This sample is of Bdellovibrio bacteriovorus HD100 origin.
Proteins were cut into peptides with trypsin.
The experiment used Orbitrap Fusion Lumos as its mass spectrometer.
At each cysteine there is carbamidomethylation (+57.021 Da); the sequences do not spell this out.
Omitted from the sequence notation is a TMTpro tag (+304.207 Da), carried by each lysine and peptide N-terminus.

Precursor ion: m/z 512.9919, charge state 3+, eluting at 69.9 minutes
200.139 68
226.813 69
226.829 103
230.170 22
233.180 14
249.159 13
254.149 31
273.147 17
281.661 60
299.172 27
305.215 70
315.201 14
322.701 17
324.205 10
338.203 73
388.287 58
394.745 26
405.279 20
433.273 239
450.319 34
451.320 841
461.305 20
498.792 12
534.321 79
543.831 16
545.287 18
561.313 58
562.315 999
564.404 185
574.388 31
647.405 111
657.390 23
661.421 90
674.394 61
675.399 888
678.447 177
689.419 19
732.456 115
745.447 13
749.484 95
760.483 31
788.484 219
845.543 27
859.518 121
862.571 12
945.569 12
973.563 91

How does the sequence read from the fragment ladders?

Converting the precursor at m/z 512.9919 (3+) to neutral mass gives 1535.954 Da.

y series (read from the C-terminus; start 19.018, water plus a proton):
y1 451.320: +432.302 = K(+304.21)
y2 564.404: +113.084 = L/I
y3 678.447: +114.043 = N
y4 749.484: +71.037 = A
y5 862.571: +113.087 = L/I
From the end of the y ladder to the whole peptide (MH+): 674.39 = an unread stretch

b ladder (N-terminus first), start = proton (1.007):
b1 433.273: +432.266 = Q with the terminal +304.21
b2 562.315: +129.042 = E
b3 675.399: +113.084 = L/I
b4 788.484: +113.085 = L/I
b5 859.518: +71.034 = A
b6 973.563: +114.045 = N
The whole peptide (MH+ - H2O) lies 545.39 above the last b ion, matching possibly K(+304.21) + L/I (order not shown)

The matching sequence is QELLANIK, which has a calculated mass of 1535.953 Da. The steps do not tell L from I, so the letters chosen there are not shown by the ladders.

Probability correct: 0.99
Explained peaks:
562.315 → b2
675.399 → b3
451.320 → y1
433.273 → b1
788.484 → b4
564.404 → y2
678.447 → y3
859.518 → b5
732.456 → y4-NH3
647.405 → a3
749.484 → y4
973.563 → b6
661.421 → y3-NH3
534.321 → a2
305.215 → intact tag
299.172 → int(LAN)
845.543 → y5-NH3
657.390 → b3-H2O
405.279 → a1
545.287 → b2-NH3
945.569 → a6
862.571 → y5